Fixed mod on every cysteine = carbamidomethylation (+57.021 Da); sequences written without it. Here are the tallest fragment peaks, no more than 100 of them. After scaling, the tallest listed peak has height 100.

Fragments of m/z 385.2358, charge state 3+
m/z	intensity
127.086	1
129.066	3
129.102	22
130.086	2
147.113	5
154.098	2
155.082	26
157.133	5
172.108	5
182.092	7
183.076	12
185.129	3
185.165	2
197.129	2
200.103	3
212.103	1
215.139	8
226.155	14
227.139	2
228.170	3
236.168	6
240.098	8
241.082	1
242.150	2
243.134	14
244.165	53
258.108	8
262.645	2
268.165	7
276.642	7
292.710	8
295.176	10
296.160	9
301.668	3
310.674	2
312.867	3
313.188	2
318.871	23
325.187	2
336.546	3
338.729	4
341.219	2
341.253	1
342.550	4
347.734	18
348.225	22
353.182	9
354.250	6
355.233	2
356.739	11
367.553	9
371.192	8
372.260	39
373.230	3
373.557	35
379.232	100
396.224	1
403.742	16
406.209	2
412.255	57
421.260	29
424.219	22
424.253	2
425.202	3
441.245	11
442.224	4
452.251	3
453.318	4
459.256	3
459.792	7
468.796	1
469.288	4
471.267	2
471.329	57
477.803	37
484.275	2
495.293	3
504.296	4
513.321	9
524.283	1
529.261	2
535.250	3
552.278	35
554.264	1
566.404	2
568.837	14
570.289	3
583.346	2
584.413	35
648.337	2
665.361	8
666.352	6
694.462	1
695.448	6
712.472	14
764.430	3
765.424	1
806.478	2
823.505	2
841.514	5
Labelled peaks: 129.10 is y1-H2O, 130.09 is y1-NH3, 147.11 is y1, 157.13 is AL-CO internal, 172.11 is a2, 182.09 is b2-H2O, 183.08 is b2-NH3, 185.13 is AL internal, 200.10 is b2, 215.14 is LE-CO internal, 226.16 is y2-H2O, 227.14 is y2-NH3, 228.17 is VK internal, 236.17 is y4^2+, 240.10 is EQ-H2O internal, 242.15 is QL internal, 243.13 is LE internal, 244.17 is y2, 258.11 is EQ internal, 292.71 is y5^2+, 295.18 is b3-H2O, 296.16 is b3-NH3, 313.19 is b3, 318.87 is y8^3+, 341.22 is QLV internal, 341.25 is LVK internal, 342.55 is y9^3+, 348.23 is y6-NH3^2+, 353.18 is LEQ-H2O internal, 354.25 is y3-H2O, 355.23 is y3-NH3, 356.74 is y6^2+, 371.19 is LEQ internal, 372.26 is y3, 379.23 is p-H2O^3+, 412.26 is y7-H2O^2+, 421.26 is y7^2+, 424.22 is b4-H2O, 425.20 is b4-NH3, 453.32 is y4-H2O, 468.80 is y8-H2O^2+, 469.29 is y8-NH3^2+, 471.33 is y4, 477.80 is y8^2+, 484.28 is LEQL internal, 495.29 is b9-H2O^2+, 504.30 is b9^2+, 513.32 is y9^2+, 552.28 is b5-H2O, 570.29 is b5, 584.41 is y5, 665.36 is b6-H2O, 666.35 is b6-NH3, 695.45 is y6-NH3, 712.47 is y6, 764.43 is b7-H2O, 823.51 is y7-H2O, 841.51 is y7
Rank 1: QALEQLVKPK
Probability: 0.99
Modified residues: none; Chemical formula: C52H92N14O15; Calculated monoisotopic mass: 1152.6867 Da; Precursor mass error: -0.9 ppm; Matched intensity: 78%; Backbone bonds with an ion: 9 of 9; Precursor neutral mass: 1152.686 Da

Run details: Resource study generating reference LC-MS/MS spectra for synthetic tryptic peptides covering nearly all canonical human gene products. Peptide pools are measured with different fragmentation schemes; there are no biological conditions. Recorded for this sample: run type: standard. Fragmented by HCD. The peptides are synthetic standards.